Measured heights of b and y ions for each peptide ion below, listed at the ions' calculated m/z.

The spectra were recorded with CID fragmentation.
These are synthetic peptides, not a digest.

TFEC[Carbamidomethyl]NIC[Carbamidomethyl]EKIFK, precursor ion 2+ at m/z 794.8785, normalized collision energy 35
249.123 10 = b2 | 294.181 30 = y2 | 378.166 9 = b3
407.265 21 = y3 | 469.262 1 = y7^2 | 526.284 4 = y8^2
535.360 35 = y4 | 538.197 5 = b4 | 591.750 3 = b9^2
606.299 38 = y9^2 | 648.292 4 = b10^2 | 652.240 9 = b5
664.403 22 = y5 | 670.820 100 = y10^2 | 721.826 5 = b11^2
744.355 42 = y11^2 | 765.324 28 = b6 | 824.433 86 = y6
925.354 5 = b7 | 937.518 37 = y7 | 1051.560 53 = y8
1054.397 18 = b8 | 1182.492 13 = b9 | 1211.591 57 = y9
1295.576 59 = b10 | 1340.634 45 = y10 | 1442.644 32 = b11
1487.702 1 = y11

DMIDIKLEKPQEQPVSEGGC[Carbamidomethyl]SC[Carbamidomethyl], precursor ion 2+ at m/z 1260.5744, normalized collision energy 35
360.159 1 = b3 | 426.111 2 = y3 | 475.186 9 = b4
483.133 5 = y4 | 540.154 10 = y5 | 588.270 14 = b5
656.352 1 = b11^2 | 669.197 7 = y6 | 716.365 4 = b6
756.229 29 = y7 | 781.832 1 = y14^2 | 829.449 23 = b7
833.429 1 = b14^2 | 846.354 1 = y15^2 | 855.297 2 = y8
882.964 2 = b15^2 | 902.896 2 = y16^2 | 952.350 100 = y9
958.491 41 = b8 | 966.943 12 = y17^2 | 991.001 3 = b17^2
1019.512 3 = b18^2 | 1023.485 100 = y18^2 | 1048.022 5 = b19^2
1080.408 13 = y10 | 1086.586 34 = b9 | 1128.038 5 = b20^2
1137.541 10 = y20^2 | 1171.554 11 = b21^2 | 1183.639 5 = b10
1203.061 51 = y21^2 | 1209.451 10 = y11 | 1311.698 7 = b11
1337.510 4 = y12 | 1434.562 93 = y13 | 1440.740 26 = b12
1562.657 36 = y14 | 1568.799 73 = b13 | 1665.852 2 = b14
1691.700 13 = y15 | 1764.920 42 = b15 | 1804.784 24 = y16
1851.952 5 = b16 | 1932.879 7 = y17 | 1980.995 16 = b17

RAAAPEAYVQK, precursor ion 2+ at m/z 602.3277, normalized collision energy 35
228.146 4 = b2 | 234.140 1 = b5^2 | 275.171 12 = y2
299.183 2 = b3 | 334.180 8 = b7^2 | 369.195 1 = y6^2
370.220 9 = b4 | 374.240 14 = y3 | 415.711 15 = b8^2
417.721 1 = y7^2 | 453.240 1 = y8^2 | 465.246 6 = b9^2
467.272 1 = b5 | 524.277 1 = y10^2 | 529.275 2 = b10^2
537.303 9 = y4 | 596.315 25 = b6 | 608.340 8 = y5
667.352 46 = b7 | 737.383 1 = y6 | 830.416 68 = b8
834.436 9 = y7 | 905.473 2 = y8 | 929.484 100 = b9
976.510 2 = y9 | 1047.547 5 = y10 | 1057.542 47 = b10

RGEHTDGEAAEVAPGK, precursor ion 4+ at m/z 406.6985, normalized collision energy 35
147.113 2 = y1 | 151.097 1 = y3^2 | 172.090 1 = b3^2
186.616 4 = y4^2 | 204.134 5 = y2 | 214.130 1 = b2
236.150 14 = y5^2 | 240.619 1 = b4^2 | 300.671 6 = y6^2
301.187 38 = y3 | 318.474 2 = b9^3 | 336.190 3 = y7^2
342.153 31 = b10^3 | 371.708 1 = y8^2 | 372.224 36 = y4
377.167 1 = b7^2 | 385.167 46 = b11^3 | 418.190 24 = b12^3
436.230 9 = y9^2 | 441.689 42 = b8^2 | 441.869 42 = b13^3
464.740 1 = y10^2 | 471.293 44 = y5 | 474.220 4 = b14^3
477.207 63 = b9^2 | 480.231 17 = b4 | 493.227 3 = b15^3
512.726 74 = b10^2 | 522.254 1 = y11^2 | 572.778 1 = y12^2
577.247 100 = b11^2 | 581.279 2 = b5 | 600.335 14 = y6
626.781 23 = b12^2 | 641.307 1 = y13^2 | 662.300 1 = b13^2
671.372 1 = y7 | 696.306 1 = b6 | 734.339 1 = y15^2
742.409 1 = y8 | 882.370 1 = b8 | 953.407 1 = b9

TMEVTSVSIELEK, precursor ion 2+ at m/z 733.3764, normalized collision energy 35
233.095 15 = b2 | 276.155 6 = y2 | 362.138 20 = b3
389.239 17 = y3 | 409.237 5 = y7^2 | 461.206 22 = b4
503.277 5 = y9^2 | 518.282 23 = y4 | 562.254 23 = b5
617.332 18 = y11^2 | 631.366 28 = y5 | 649.286 19 = b6
682.853 7 = y12^2 | 718.398 100 = y6 | 748.355 11 = b7
817.467 38 = y7 | 835.387 8 = b8 | 904.499 61 = y8
948.471 6 = b9 | 1005.546 78 = y9 | 1077.513 11 = b10
1104.615 36 = y10 | 1190.597 4 = b11 | 1233.657 54 = y11
1319.640 9 = b12 | 1364.698 1 = y12

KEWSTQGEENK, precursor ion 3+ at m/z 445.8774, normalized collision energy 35
131.081 1 = y2^2 | 147.113 1 = y1 | 258.145 2 = b2
260.124 1 = y4^2 | 261.156 3 = y2 | 266.132 1 = b4^2
288.635 14 = y5^2 | 316.656 5 = b5^2 | 352.664 31 = y6^2
380.685 37 = b6^2 | 390.198 9 = y3 | 403.188 8 = y7^2
409.196 14 = b7^2 | 473.717 8 = b8^2 | 519.241 8 = y4
531.256 13 = b4 | 538.238 6 = b9^2 | 539.744 5 = y9^2
576.262 100 = y5 | 595.260 6 = b10^2 | 632.304 25 = b5
704.321 13 = y6 | 760.362 9 = b6 | 805.369 1 = y7
817.384 1 = b7 | 892.401 1 = y8

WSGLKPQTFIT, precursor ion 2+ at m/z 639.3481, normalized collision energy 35
233.150 31 = y2 | 274.119 11 = b2 | 331.140 6 = b3
335.190 1 = b6^2 | 380.218 5 = y3 | 399.219 2 = b7^2
444.224 32 = b4 | 449.743 4 = b8^2 | 474.282 8 = y8^2
481.266 8 = y4 | 502.792 4 = y9^2 | 523.277 54 = b9^2
546.308 6 = y10^2 | 572.319 66 = b5 | 579.819 91 = b10^2
609.324 12 = y5 | 669.372 4 = b6 | 706.377 31 = y6
797.430 13 = b7 | 834.472 29 = y7 | 898.478 18 = b8
947.556 6 = y8 | 1004.578 31 = y9 | 1045.547 100 = b9
1091.609 5 = y10 | 1158.631 5 = b10

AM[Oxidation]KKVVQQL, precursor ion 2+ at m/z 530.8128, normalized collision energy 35
219.080 18 = b2 | 238.138 1 = b4^2 | 260.160 33 = y2
287.673 1 = b5^2 | 337.207 2 = b6^2 | 347.175 8 = b3
357.729 2 = y6^2 | 388.219 22 = y3 | 401.236 10 = b7^2
421.777 22 = y7^2 | 465.266 100 = b8^2 | 475.270 21 = b4
487.287 18 = y4 | 495.294 23 = y8^2 | 574.338 37 = b5
586.356 11 = y5 | 673.407 67 = b6 | 714.451 42 = y6
801.465 80 = b7 | 842.546 57 = y7 | 929.524 1 = b8

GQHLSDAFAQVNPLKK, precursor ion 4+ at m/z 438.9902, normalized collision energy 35
130.102 1 = y3^3 | 138.108 1 = y2^2 | 147.113 1 = y1
162.077 1 = b3^2 | 186.087 1 = b2 | 243.176 3 = y4^2
262.135 4 = b5^2 | 275.208 2 = y2 | 276.176 2 = y7^3
299.855 16 = y8^3 | 300.197 16 = y5^2 | 319.648 8 = b6^2
323.146 4 = b3 | 348.878 29 = y9^3 | 349.732 15 = y6^2
355.167 16 = b7^2 | 372.557 9 = y10^3 | 388.292 1 = y3
413.761 30 = y7^2 | 428.701 16 = b8^2 | 449.279 1 = y8^2
464.220 7 = b9^2 | 485.345 12 = y4 | 522.814 100 = y9^2
523.262 100 = b5 | 523.291 100 = y14^3 | 528.249 9 = b10^2
536.283 2 = b15^3 | 558.332 30 = y10^2 | 577.783 3 = b11^2
599.388 6 = y5 | 615.846 24 = y11^2 | 638.289 6 = b6
659.362 2 = y12^2 | 683.331 1 = b13^2 | 698.456 6 = y6
709.326 17 = b7 | 715.904 1 = y13^2 | 826.515 1 = y7
856.395 3 = b8 | 897.552 1 = y8 | 927.432 1 = b9
1055.490 1 = b10

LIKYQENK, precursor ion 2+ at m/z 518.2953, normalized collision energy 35
147.113 1 = y1 | 227.175 10 = b2 | 259.632 2 = y4^2
261.156 22 = y2 | 323.700 1 = b5^2 | 341.164 1 = y5^2
355.270 4 = b3 | 388.221 4 = b6^2 | 390.198 67 = y3
405.211 100 = y6^2 | 445.243 2 = b7^2 | 461.753 19 = y7^2
518.257 2 = y4 | 646.392 6 = b5 | 681.320 46 = y5
775.435 20 = b6 | 809.415 47 = y6 | 889.478 8 = b7
922.499 2 = y7

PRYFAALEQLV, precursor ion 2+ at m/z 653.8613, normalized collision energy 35
231.170 4 = y2 | 254.161 3 = b2 | 318.169 1 = b5^2
359.229 4 = y3 | 410.229 3 = b7^2 | 417.224 2 = b3
474.751 13 = b8^2 | 488.271 4 = y4 | 538.780 100 = b9^2
564.293 7 = b4 | 595.322 84 = b10^2 | 601.356 4 = y5
605.335 1 = y10^2 | 635.330 17 = b5 | 672.393 1 = y6
706.367 22 = b6 | 743.430 1 = y7 | 819.451 39 = b7
890.498 1 = y8 | 948.494 25 = b8 | 1053.562 1 = y9
1076.552 35 = b9 | 1189.636 2 = b10 | 1209.663 1 = y10

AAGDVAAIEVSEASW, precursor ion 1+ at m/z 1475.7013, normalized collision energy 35
414.198 1 = b5 | 485.235 2 = b6 | 492.209 1 = y4
556.273 5 = b7 | 579.241 1 = y5 | 669.357 19 = b8
678.309 1 = y6 | 798.399 29 = b9 | 807.352 10 = y7
897.468 63 = b10 | 920.436 6 = y8 | 984.500 18 = b11
991.473 3 = y9 | 1062.510 3 = y10 | 1113.542 43 = b12
1161.579 2 = y11 | 1184.579 100 = b13 | 1271.611 93 = b14
1276.606 1 = y12 | 1333.627 2 = y13 | 1404.664 1 = y14

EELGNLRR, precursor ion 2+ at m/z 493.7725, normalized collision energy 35
175.119 19 = y1 | 259.092 8 = b2 | 331.220 2 = y2
364.730 100 = y6^2 | 372.177 1 = b3 | 406.717 1 = b7^2
444.304 3 = y3 | 543.241 1 = b5 | 558.347 2 = y4
615.369 6 = y5 | 656.325 1 = b6 | 728.453 3 = y6
812.426 26 = b7 | 857.495 1 = y7

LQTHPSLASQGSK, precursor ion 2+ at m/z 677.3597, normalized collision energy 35
234.145 1 = y2 | 242.150 3 = b2 | 289.151 1 = y6^2
291.166 2 = y3 | 332.674 1 = b6^2 | 343.198 3 = b3
345.693 1 = y7^2 | 389.209 1 = y8^2 | 389.216 1 = b7^2
419.225 1 = y4 | 437.735 2 = y9^2 | 468.251 1 = b9^2
480.257 18 = b4 | 506.257 12 = y5 | 506.265 12 = y10^2
532.280 1 = b10^2 | 556.788 17 = y11^2 | 560.791 1 = b11^2
577.294 6 = y6 | 577.309 6 = b5 | 604.307 2 = b12^2
620.818 5 = y12^2 | 664.341 1 = b6 | 690.378 2 = y7
777.410 7 = y8 | 777.425 7 = b7 | 848.462 4 = b8
874.463 100 = y9 | 935.495 2 = b9 | 1011.522 10 = y10
1063.553 3 = b10 | 1112.569 16 = y11 | 1120.575 1 = b11
1207.607 3 = b12